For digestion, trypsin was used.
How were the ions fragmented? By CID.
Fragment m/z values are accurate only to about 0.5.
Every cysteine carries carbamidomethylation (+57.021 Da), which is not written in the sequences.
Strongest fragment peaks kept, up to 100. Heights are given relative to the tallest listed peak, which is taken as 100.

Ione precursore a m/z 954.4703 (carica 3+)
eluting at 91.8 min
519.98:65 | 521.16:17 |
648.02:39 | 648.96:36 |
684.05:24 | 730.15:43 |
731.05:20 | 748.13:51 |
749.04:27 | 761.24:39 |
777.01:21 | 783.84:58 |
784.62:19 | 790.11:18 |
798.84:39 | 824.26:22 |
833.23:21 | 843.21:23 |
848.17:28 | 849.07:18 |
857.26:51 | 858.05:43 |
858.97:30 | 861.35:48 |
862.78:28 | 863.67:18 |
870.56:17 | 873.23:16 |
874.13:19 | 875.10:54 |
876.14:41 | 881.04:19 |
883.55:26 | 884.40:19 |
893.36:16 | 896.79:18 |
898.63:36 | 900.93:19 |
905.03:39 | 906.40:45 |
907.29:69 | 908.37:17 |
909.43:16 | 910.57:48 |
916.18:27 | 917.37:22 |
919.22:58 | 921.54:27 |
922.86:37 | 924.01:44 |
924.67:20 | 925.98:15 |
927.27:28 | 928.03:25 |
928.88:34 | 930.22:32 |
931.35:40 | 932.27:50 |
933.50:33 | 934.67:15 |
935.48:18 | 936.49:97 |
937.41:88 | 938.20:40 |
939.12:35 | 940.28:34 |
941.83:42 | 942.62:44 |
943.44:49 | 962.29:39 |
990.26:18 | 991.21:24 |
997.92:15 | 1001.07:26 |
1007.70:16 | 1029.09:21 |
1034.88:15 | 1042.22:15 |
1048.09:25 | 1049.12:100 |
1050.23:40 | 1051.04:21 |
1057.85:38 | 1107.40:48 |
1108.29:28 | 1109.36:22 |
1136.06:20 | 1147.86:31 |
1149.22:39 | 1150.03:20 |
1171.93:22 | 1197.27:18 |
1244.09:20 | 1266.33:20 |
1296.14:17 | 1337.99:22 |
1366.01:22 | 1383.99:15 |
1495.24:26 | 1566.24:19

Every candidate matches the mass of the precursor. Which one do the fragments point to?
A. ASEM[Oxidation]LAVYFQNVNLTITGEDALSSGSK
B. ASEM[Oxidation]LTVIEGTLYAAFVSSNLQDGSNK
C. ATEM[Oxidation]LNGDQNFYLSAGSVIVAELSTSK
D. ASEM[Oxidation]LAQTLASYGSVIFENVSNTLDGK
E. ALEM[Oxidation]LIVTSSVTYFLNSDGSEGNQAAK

(B)

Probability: 99%
Identified fragments: 519.98 is y5 | 521.16 is y5+i | 648.02 is y6 | 684.05 is y13^2 | 748.13 is b7 or b14^2 | 761.24 is y7 | 783.84 is b15^2 | 843.21 is b8-18 | 848.17 is b16-18^2 or y16-18^2 | 857.26 is y16^2 or b16^2 | 861.35 is b8 | 875.10 is y8 | 936.49 is y18^2 | 962.29 is y9 | 990.26 is b9 | 1001.07 is y19^2 | 1049.12 is y10 | 1050.23 is y10+i | 1057.85 is y20^2 | 1107.40 is b21^2 or y21^2